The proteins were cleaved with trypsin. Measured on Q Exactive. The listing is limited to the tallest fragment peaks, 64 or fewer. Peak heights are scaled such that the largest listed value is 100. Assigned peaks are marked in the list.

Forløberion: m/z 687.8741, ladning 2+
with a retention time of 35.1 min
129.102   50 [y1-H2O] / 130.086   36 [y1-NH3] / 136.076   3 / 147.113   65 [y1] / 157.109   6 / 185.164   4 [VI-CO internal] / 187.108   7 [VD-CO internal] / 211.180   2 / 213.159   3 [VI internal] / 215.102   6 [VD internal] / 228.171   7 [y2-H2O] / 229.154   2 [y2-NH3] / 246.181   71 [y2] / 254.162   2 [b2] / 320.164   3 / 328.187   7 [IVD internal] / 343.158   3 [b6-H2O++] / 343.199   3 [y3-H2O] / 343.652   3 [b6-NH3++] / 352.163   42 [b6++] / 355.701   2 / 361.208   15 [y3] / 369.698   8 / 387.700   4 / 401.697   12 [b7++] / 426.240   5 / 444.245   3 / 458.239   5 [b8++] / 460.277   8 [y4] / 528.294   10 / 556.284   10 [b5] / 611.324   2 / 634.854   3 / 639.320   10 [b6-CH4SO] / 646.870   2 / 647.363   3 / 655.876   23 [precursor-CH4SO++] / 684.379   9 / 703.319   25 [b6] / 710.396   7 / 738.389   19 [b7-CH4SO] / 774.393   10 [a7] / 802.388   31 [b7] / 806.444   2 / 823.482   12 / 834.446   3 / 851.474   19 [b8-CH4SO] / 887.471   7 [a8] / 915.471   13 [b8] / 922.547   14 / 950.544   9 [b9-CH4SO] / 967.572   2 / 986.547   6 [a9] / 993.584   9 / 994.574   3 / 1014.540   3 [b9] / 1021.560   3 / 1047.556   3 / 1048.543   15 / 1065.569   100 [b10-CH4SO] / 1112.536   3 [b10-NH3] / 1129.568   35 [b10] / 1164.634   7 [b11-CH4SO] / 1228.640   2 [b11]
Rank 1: RPTSNM(ox)VIVDVK 99%
Mods: oxidation on M6
Formula: C58H103N17O19S
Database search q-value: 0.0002
Precursor neutral mass: 1373.734 Da
Residues the ladder does not order: R1-P2, T3-N5